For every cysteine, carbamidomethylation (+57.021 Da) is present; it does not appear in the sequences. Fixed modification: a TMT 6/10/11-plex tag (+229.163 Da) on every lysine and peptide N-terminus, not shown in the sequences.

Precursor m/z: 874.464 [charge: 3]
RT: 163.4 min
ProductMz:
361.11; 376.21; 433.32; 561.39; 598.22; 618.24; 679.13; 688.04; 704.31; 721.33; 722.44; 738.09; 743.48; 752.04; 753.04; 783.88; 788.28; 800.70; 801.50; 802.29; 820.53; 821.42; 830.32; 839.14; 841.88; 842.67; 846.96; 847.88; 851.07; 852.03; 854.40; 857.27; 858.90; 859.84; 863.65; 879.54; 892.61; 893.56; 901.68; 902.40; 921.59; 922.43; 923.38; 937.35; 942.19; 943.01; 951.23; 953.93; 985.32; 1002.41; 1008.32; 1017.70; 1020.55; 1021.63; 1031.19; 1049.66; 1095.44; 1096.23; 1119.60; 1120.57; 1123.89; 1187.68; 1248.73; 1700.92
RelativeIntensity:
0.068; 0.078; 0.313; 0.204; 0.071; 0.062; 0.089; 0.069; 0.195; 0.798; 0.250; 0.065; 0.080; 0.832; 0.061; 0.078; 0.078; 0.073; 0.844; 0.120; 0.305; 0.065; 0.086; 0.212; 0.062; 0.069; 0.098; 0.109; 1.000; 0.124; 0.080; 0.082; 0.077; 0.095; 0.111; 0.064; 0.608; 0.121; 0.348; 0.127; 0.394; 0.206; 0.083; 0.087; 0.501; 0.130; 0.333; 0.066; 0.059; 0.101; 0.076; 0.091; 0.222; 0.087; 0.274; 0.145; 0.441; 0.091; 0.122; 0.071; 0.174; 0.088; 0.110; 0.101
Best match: RPDFAVSGQWEVVTVCQGK
Confidence in the match: 99%
Other contenders: n/a
Monoisotopic mass: 2620.3837 Da
Bonds covered: 12 of 18
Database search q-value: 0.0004
Source protein: Flavin-containing monooxygenase 1 (Fmo1, P36365)
Protein's organism: Rattus norvegicus
Marked peaks: 361.11 = y4(2+) | 376.21 = y1 | 433.32 = y2 | 561.39 = y3 | 598.22 = b3 | 704.31 = y4-NH3 | 721.33 = y4 | 722.44 = y4 iso1 | 752.04 = b11(2+) | 801.50 = b12(2+) | 820.53 = y5 | 821.42 = y5 iso1 | 841.88 = b13-H2O(2+) | 851.07 = b13(2+) | 854.40 = y13(2+) | 892.61 = b14-H2O(2+) | 901.68 = b14(2+) | 921.59 = y6 | 922.43 = y6 iso1 | 942.19 = b15-H2O(2+) | 951.23 = b15(2+) | 1002.41 = b7 or y7-H2O | 1020.55 = y7 | 1021.63 = y7 iso1 | 1031.19 = b16(2+) | 1095.44 = b17(2+) | 1119.60 = y8 | 1120.57 = y8 iso1 | 1123.89 = b18(2+) | 1187.68 = b9 | 1248.73 = y9 | 1700.92 = b13

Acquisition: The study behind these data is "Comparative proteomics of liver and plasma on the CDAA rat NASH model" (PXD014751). Origin (species): Rattus norvegicus. Conditions of this sample: strain: Han Wistar (RjHan:WI); time: 12 weeks on diet; diet: CDAA and CSAA animals mixed in one TMT plex. Proteolytic enzyme: trypsin. Instrument: Orbitrap Fusion Lumos; fragmentation: CID. MS2 resolution: low (0.5 m/z tolerance).